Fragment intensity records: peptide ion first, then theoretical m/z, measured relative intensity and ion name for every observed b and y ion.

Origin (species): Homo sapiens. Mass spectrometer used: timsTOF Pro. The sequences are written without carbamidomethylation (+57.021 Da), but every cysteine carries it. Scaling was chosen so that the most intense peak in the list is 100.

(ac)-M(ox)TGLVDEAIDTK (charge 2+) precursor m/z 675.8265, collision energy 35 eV
248.160 18 y_2
363.187 44 y_3
476.271 43 y_4
547.309 29 y_5
676.351 22 y_6
791.378 100 y_7
890.447 36 y_8
1003.531 11 y_9
1060.552 25 y_10

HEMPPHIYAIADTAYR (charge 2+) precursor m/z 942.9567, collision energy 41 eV
398.149 54 b_3
510.267 36 y_4
625.294 100 y_5
696.331 56 y_6
880.452 48 y_8
1375.646 12 b_12

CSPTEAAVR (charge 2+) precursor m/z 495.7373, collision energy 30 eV
274.187 19 y_2
345.224 29 y_3
416.262 72 y_4
545.304 46 y_5
575.213 13 b_5
646.250 23 b_6
646.352 8 y_6
743.405 100 y_7
830.437 37 y_8

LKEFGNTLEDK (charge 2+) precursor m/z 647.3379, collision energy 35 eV
242.186 19 b_2
371.229 46 b_3
391.182 28 y_3
504.266 33 y_4
575.319 14 b_5
605.314 23 y_5
719.357 29 y_6
776.378 46 y_7
790.409 17 b_7
903.493 37 b_8
923.447 85 y_8
1032.536 25 b_9
1052.490 100 y_9
1147.563 22 b_10
1180.584 17 y_10

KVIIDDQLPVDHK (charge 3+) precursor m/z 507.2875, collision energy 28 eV
228.171 56 b_2
284.172 43 y_2
298.164 100 y_5++
341.255 49 b_3
399.199 25 y_3
454.339 76 b_4
498.267 56 y_4
569.366 51 b_5
595.320 94 y_5
684.393 62 b_6
708.404 32 y_6
812.451 27 b_7
836.462 15 y_7
925.535 44 b_8
951.489 20 y_8

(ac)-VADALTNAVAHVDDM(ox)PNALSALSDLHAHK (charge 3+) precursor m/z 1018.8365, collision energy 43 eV
355.209 53 y_3
460.751 71 y_8++
492.268 59 y_4
539.786 100 y_10++
553.285 63 b_11++
605.352 77 y_5
631.846 99 y_12++
720.379 63 y_6
737.394 90 y_14++
791.364 88 b_15++
807.411 45 y_7
839.891 63 b_16++
920.495 65 y_8
932.431 78 b_18++
988.973 56 b_19++
991.532 50 y_9
1032.489 55 b_20++
1068.007 7 b_21++
1078.564 57 y_10
1168.065 63 b_23++
1191.648 79 y_11
1204.632 46 b_12
1262.685 18 y_12
1350.650 42 b_26++
1454.698 61 b_28++